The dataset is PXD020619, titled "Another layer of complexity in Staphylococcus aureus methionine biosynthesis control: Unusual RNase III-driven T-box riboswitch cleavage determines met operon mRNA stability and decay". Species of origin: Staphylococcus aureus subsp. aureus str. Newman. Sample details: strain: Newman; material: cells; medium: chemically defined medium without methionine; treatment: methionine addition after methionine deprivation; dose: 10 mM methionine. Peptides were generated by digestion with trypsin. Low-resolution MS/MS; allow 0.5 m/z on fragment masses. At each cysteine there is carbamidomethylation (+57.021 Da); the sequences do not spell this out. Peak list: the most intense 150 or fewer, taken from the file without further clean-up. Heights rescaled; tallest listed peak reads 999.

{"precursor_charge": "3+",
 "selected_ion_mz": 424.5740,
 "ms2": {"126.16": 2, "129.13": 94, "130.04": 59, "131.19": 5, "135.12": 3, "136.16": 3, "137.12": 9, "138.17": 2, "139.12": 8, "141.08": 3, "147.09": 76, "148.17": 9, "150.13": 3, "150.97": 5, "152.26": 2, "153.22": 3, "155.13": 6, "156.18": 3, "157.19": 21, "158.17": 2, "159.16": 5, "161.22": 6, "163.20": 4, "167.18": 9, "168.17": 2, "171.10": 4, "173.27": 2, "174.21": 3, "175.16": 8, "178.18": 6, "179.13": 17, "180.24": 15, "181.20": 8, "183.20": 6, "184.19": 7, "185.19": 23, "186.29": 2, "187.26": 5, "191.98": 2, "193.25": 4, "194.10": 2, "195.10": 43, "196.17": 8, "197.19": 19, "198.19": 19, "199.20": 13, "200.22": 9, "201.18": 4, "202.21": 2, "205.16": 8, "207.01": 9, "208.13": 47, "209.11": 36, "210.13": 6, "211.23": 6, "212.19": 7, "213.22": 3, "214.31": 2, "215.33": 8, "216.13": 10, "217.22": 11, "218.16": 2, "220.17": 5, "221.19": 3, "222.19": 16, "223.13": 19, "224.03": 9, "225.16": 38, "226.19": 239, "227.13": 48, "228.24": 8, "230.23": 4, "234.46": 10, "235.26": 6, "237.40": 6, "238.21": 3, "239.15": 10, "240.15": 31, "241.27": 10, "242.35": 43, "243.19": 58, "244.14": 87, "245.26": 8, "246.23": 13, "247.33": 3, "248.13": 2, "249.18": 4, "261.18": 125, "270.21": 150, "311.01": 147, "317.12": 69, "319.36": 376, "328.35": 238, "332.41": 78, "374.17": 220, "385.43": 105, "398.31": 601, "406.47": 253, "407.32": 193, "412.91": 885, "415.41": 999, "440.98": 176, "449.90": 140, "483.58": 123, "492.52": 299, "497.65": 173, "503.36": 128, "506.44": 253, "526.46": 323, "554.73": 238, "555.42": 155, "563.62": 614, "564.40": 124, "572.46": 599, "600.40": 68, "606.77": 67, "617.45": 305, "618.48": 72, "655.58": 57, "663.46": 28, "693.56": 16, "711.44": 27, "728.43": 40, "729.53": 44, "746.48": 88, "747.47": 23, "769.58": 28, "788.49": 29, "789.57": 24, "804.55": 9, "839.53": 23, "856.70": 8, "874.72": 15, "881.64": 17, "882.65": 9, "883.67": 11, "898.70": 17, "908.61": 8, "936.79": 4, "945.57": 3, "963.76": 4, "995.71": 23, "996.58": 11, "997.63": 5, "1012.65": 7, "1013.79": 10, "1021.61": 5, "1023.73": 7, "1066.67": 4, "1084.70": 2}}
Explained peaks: 147.09 y(1) +K | 261.18 y(2) +N | 503.36 y(4) +EI | 617.45 y(5) +N | 746.48 y(6) +E | 270.21 b(2) +RI | 398.31 b(3) +Q | 526.46 b(4) +K | 655.58 b(5) +E | 328.35 b(5) 2+ | 769.58 b(6) +N | 385.43 b(6) 2+ | 449.90 b(7) 2+ +E | 506.44 b(8) 2+ +I | 563.62 b(9) 2+ +N | 243.19 y(2)-H2O | 244.14 y(2)-NH3 | 728.43 y(6)-H2O | 319.36 b(5)-H2O 2+ | 440.98 b(7)-H2O 2+ | 242.35 a(2) | 129.13 a(1) or y(1)-H2O | 374.17 y(3) or y(6) 2+ | 618.48 y(5) isotope | 747.47 y(6) isotope
Peptide matches: {"RIQKENEINK": "confident, 99%"}
Theoretical neutral mass: 1270.6993 Da; Error: +0.6 ppm; Matched intensity: 43%; Bonds covered: 8 of 9; Source protein: Protein GrpE (grpE, A6QHC4); Protein's organism: Staphylococcus aureus; Order not fixed by the main ion series: R1-I2